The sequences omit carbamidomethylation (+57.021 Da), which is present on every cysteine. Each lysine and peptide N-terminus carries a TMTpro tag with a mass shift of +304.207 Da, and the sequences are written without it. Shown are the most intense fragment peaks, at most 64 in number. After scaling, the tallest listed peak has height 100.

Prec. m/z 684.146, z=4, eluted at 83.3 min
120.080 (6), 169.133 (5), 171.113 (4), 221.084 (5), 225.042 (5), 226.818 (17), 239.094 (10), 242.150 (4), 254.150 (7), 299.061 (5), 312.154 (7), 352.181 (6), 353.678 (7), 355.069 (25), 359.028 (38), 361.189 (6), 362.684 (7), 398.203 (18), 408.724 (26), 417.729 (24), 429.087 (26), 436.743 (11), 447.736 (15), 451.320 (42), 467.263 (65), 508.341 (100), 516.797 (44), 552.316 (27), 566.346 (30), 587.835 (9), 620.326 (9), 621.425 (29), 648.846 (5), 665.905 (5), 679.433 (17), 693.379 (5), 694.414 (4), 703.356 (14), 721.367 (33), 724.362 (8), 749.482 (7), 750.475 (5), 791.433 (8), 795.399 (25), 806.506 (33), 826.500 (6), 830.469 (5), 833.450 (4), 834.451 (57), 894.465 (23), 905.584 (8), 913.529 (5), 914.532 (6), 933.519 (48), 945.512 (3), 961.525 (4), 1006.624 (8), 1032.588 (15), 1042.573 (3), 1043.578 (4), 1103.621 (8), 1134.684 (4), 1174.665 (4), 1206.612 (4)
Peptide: EGETLVVAAATGPVGATVGQIGK
Certainty: 99%
PTMs: only the fixed ones
Monoisotopic mass: 2732.5569 Da
Share of listed intensity explained: 43%
Backbone bonds with an ion: 16 of 22
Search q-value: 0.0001
Precursor neutral mass: 2732.555 Da
Order taken from the database: E1-E3, A10-T11, P13-V14, G15-A16, T17-V18
Fragment annotation:
mz,ion
171.113,internal-VA
242.150,internal-QI
254.150,internal-GPV
451.320,y1
508.341,y2
620.326,b3
621.425,y3
665.905,y11++
694.414,y12++
703.356,b4-H2O
721.367,b4
749.482,y4
806.506,y5
834.451,b5
933.519,b6
1006.624,y7
1032.588,b7
1103.621,b8
1134.684,y9
1174.665,b9
Apparently also in the isolation window: GM(ox)ASGAVIESFLDK [z=3] - y2 566.346, y3 679.433, b5 724.362, b6 795.399, y4 826.500, b7 894.465, y5 913.529, y6 1042.573

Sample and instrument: Digested with trypsin. The mass spectrometer used for acquisition was Orbitrap Fusion Lumos.